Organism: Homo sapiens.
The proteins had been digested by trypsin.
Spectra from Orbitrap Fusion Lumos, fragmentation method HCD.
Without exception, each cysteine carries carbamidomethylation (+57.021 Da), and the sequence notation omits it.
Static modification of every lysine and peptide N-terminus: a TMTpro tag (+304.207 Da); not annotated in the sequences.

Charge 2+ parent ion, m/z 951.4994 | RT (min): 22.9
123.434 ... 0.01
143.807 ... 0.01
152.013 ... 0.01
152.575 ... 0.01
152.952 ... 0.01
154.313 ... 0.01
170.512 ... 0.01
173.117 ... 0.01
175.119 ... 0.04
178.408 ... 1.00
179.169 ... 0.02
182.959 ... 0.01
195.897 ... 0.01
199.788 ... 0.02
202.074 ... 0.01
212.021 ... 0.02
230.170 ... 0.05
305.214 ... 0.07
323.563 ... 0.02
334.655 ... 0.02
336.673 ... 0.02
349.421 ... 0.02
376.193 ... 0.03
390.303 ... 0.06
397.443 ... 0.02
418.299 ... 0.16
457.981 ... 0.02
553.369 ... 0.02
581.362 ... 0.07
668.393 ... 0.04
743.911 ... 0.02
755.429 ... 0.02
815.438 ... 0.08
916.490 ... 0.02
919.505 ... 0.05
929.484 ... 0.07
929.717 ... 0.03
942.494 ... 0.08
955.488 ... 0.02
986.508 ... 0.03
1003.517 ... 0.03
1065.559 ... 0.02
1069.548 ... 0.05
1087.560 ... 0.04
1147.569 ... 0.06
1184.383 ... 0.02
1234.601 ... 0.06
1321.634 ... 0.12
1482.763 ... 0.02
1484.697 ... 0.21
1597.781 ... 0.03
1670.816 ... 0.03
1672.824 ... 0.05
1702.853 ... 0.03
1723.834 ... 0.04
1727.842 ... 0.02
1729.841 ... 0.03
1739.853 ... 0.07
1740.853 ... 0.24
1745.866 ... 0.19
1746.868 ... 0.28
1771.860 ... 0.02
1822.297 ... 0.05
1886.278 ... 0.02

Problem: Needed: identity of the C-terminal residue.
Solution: Arginine (R)

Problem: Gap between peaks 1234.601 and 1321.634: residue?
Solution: Delta = 87.033; match: serine (S) (residue mass 87.032).

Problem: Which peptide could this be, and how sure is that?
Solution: LYSSGSSTPTGLAGGSR
How sure: confident
Alternatives: n/a

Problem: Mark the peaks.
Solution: {"y_1": 175.119, "y_4": 376.193, "y_9": 815.438, "y_10": 916.490, "y_11": 1003.517, "y_13": 1147.569, "y_14": 1234.601, "y_15": 1321.634, "y_16": 1484.697, "b_1": 418.299, "b_2": 581.362, "b_3": 668.393, "b_4": 755.429, "b_7": 986.508, "b_8": 1087.560, "b_8-H2O": 1069.548, "a_1": 390.303, "a_2": 553.369, "p-H2O++": 942.494, "intact tag": 305.214}

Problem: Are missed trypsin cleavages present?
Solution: None present.

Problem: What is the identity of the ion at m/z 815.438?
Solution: m/z 815.438: y_9, the last 9 residues (PTGLAGGSR), charge 1+.

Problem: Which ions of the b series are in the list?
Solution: b1, b2, b3, b4, b7 and b8.